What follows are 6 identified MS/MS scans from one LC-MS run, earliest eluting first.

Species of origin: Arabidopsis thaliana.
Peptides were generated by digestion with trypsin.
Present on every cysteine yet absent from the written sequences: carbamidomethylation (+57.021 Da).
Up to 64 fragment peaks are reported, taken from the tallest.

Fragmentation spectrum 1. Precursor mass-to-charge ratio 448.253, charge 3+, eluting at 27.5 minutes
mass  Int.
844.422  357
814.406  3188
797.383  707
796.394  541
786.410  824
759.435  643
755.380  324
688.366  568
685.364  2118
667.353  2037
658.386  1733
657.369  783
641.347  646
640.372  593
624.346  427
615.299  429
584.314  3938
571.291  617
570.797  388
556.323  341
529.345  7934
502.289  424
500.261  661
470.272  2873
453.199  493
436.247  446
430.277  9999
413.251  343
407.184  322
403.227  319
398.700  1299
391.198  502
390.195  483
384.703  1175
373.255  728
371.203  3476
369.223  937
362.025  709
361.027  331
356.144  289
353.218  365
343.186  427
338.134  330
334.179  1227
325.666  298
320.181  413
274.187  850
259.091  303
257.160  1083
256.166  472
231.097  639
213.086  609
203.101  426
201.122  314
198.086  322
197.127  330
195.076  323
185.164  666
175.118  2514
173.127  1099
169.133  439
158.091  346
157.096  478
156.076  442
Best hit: RVDVNTEVGVVR
Chance of being right: 0.99
Mods: none
Formula: C56H99N19O19
Identified fragments:
| m/z | ion |
|---|---|
| 175.118 | y1 |
| 274.187 | y2 |
| 373.255 | y3 |
| 430.277 | y4 |
| 529.345 | y5 |
| 658.386 | y6 |
| 759.435 | y7 |
| 371.203 | b3 |
| 470.272 | b4 |
| 584.314 | b5 |
| 685.364 | b6 |
| 343.186 | b6(2+) |
| 814.406 | b7 |
| 158.091 | y1-17 |
| 257.160 | y2-17 |
| 413.251 | y4-17 |
| 640.372 | y6-18 |
| 667.353 | b6-18 |
| 334.179 | b6-18(2+) |
| 796.394 | b7-18 |
| 797.383 | b7-17 |
| 398.700 | b7-18(2+) |
| 556.323 | a5 |
| 657.369 | a6 |
| 786.410 | a7 |
| 157.096 | internal VG |
| 203.101 | internal TE-28 |
| 213.086 | internal TE-18 |
| 231.097 | internal TE |
| 256.166 | internal VGV |

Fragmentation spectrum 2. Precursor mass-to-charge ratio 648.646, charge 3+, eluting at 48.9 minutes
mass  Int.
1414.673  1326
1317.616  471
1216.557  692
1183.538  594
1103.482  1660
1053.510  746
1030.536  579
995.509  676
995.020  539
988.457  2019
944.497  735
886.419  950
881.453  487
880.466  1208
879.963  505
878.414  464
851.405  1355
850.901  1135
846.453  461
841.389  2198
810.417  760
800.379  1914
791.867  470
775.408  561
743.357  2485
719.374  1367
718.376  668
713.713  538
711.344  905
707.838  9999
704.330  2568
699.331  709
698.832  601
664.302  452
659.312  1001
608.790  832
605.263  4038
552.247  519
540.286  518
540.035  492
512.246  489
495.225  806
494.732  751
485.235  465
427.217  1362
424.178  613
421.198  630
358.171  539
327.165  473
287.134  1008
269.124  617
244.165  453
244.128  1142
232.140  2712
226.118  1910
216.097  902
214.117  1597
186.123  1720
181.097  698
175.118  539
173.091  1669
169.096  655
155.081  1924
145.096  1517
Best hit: ATATNAPTLDFHVGSNDGR
Chance of being right: 0.99
Mods: none
Formula: C81H126N26O30
Identified fragments:
| m/z | ion |
|---|---|
| 175.118 | y1 |
| 232.140 | y2 |
| 605.263 | y6 |
| 704.330 | y7 |
| 841.389 | y8 |
| 421.198 | y8(2+) |
| 988.457 | y9 |
| 494.732 | y9(2+) |
| 1103.482 | y10 |
| 552.247 | y10(2+) |
| 1216.557 | y11 |
| 608.790 | y11(2+) |
| 1317.616 | y12 |
| 659.312 | y12(2+) |
| 1414.673 | y13 |
| 707.838 | y13(2+) |
| 743.357 | y14(2+) |
| 800.379 | y15(2+) |
| 850.901 | y16(2+) |
| 886.419 | y17(2+) |
| 173.091 | b2 |
| 244.128 | b3 |
| 698.832 | y13-18(2+) |
| 699.331 | y13-17(2+) |
| 791.867 | y15-17(2+) |
| 155.081 | b2-18 |
| 226.118 | b3-18 |
| 327.165 | b4-18 |
| 512.246 | b6-18 |
| 145.096 | a2 |
| 169.096 | internal AP |
| 216.097 | internal TN |
| 269.124 | internal ATN-18 |
| 287.134 | internal ATN |
| 358.171 | internal ATNA |
| 427.217 | internal PTLD |
| 711.344 | internal PTLDFH |
| 851.405 | y16(2+) isotope |

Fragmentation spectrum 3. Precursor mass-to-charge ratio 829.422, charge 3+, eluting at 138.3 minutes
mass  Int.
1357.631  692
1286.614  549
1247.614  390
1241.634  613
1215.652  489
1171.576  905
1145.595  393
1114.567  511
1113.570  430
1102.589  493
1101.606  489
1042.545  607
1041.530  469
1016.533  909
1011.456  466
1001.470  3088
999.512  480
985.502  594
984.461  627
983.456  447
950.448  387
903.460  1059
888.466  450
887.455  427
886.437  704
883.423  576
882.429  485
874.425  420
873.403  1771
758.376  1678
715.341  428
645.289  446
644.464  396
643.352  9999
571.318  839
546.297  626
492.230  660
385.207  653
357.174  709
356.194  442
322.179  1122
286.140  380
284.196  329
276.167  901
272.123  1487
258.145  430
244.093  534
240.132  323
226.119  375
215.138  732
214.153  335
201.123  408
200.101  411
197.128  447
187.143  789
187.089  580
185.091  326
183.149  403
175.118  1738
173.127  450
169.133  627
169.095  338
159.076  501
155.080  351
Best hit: AAELYNLQILADGIQDDPGNVTR
Chance of being right: 0.99
Mods: none
Formula: C107H172N30O38
Identified fragments:
| m/z | ion |
|---|---|
| 175.118 | y1 |
| 276.167 | y2 |
| 546.297 | y5 |
| 643.352 | y6 |
| 322.179 | y6(2+) |
| 758.376 | y7 |
| 873.403 | y8 |
| 1001.470 | y9 |
| 1171.576 | y11 |
| 1357.631 | y13 |
| 272.123 | b3 |
| 385.207 | b4 |
| 903.460 | b8 |
| 1016.533 | b9 |
| 983.456 | y9-18 |
| 492.230 | y9-18(2+) |
| 645.289 | b6-17 |
| 886.437 | b8-17 |
| 999.512 | b9-17 |
| 155.080 | internal PG |
| 173.127 | internal VT-28 |
| 201.123 | internal VT |
| 244.093 | internal QD |
| 286.140 | internal DGI |
| 356.194 | internal NLQ |
| 357.174 | internal IQD |

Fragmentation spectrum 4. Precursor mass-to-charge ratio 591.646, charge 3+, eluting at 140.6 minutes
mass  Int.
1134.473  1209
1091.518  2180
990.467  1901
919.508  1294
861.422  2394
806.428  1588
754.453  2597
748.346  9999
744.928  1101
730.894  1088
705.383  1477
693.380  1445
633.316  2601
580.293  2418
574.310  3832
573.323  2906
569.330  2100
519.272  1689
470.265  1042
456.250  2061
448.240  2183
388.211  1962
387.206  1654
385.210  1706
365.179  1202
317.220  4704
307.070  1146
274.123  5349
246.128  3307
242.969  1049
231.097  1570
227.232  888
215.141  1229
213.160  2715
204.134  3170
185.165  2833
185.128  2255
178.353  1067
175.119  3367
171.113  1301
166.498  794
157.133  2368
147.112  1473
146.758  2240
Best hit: LAIGDVITEIDNACIR
Chance of being right: 0.99
Mods: only the fixed ones
Formula: C75H129N21O26S
Identified fragments:
| m/z | ion |
|---|---|
| 175.119 | y1 |
| 448.240 | y3 |
| 519.272 | y4 |
| 633.316 | y5 |
| 748.346 | y6 |
| 861.422 | y7 |
| 990.467 | y8 |
| 1091.518 | y9 |
| 185.128 | b2 |
| 470.265 | b5 |
| 569.330 | b6 |
| 157.133 | a2 |
| 385.210 | internal IGDV |

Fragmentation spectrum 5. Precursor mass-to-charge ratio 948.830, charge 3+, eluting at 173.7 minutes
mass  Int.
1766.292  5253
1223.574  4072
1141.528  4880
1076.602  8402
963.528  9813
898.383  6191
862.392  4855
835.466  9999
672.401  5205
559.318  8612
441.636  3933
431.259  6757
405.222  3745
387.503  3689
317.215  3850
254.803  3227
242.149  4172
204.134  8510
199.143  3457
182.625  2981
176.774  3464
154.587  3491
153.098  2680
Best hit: FSSFQETALETLTDVVIQYIQNIGK
Chance of being right: 0.90
Mods: none
Formula: C129H202N30O42
Identified fragments:
| m/z | ion |
|---|---|
| 204.134 | y2 |
| 317.215 | y3 |
| 431.259 | y4 |
| 559.318 | y5 |
| 672.401 | y6 |
| 835.466 | y7 |
| 963.528 | y8 |
| 1076.602 | y9 |
| 898.383 | b8 |
| 199.143 | internal VV |
| 242.149 | internal IQ |

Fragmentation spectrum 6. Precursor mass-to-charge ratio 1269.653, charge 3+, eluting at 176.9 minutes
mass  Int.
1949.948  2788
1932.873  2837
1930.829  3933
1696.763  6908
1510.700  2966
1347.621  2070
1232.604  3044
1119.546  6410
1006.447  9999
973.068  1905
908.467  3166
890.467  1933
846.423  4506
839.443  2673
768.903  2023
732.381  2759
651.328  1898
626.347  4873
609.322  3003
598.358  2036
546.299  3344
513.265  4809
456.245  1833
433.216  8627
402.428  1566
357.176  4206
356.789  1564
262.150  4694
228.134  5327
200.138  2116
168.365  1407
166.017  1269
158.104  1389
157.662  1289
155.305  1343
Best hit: NLEVGIPTLLEDGISLLVYAGEYDLICNWLGNSR
Chance of being right: 0.90
Mods: only the fixed ones
Formula: C171H268N42O54S
Identified fragments:
| m/z | ion |
|---|---|
| 262.150 | y2 |
| 433.216 | y4 |
| 546.299 | y5 |
| 732.381 | y6 |
| 846.423 | y7 |
| 1006.447 | y8 |
| 1119.546 | y9 |
| 1232.604 | y10 |
| 1347.621 | y11 |
| 1510.700 | y12 |
| 1696.763 | y14 |
| 228.134 | b2 |
| 357.176 | b3 |
| 456.245 | b4 |
| 513.265 | b5 |
| 626.347 | b6 |
| 609.322 | b6-17 |
| 200.138 | a2 |
| 598.358 | a6 |